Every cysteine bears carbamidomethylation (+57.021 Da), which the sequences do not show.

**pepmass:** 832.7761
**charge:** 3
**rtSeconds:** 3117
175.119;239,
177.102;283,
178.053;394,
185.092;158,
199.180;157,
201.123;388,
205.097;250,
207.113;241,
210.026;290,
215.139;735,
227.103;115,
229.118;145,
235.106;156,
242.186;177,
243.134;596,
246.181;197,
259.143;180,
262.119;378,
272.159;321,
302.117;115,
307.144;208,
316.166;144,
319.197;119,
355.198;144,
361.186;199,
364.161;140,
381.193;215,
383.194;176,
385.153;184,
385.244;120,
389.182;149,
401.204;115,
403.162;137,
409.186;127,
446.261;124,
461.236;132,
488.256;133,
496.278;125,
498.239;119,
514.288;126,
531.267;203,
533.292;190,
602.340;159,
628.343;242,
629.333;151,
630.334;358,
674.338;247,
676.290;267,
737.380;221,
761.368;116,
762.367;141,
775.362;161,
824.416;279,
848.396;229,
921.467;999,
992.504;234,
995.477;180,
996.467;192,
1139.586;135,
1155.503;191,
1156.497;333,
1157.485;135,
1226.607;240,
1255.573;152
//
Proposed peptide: IETGILKPGM[+15.9949]TISFAPSGFSAEVK - 0.98
Mods: oxidation on M10 | Calculated monoisotopic mass: 2495.2982 Da | Intensity explained: 39% | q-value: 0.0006 | Precursor neutral mass: 2495.306 Da
Peak labels:
ion	m/z
y9+	921.467
a2+	215.139
b2+	243.134
internal TGI	272.159
y8+	824.416
y12+	1226.607
y10+	992.504
y7+	737.380
y2+	246.181
y5+	533.292
b4-H2O+	383.194
internal PSGF	389.182
internal FAP	316.166
internal PGM[+15.9949]T	403.162
y9++	461.236
b5+	514.288
b5-H2O+	496.278
y4+	446.261
internal TGIL	385.244
b4+	401.204
internal PGM[+15.9949]	302.117

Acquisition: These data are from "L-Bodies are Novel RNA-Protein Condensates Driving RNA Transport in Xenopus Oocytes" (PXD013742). The biological material was derived from Xenopus laevis. Experimental condition: material: oocyte lysate, cross-linked, size-exclusion void-volume fractions; time: stage II oocyte. Enzymatic digestion was performed using trypsin. The mass spectrometer was Q Exactive.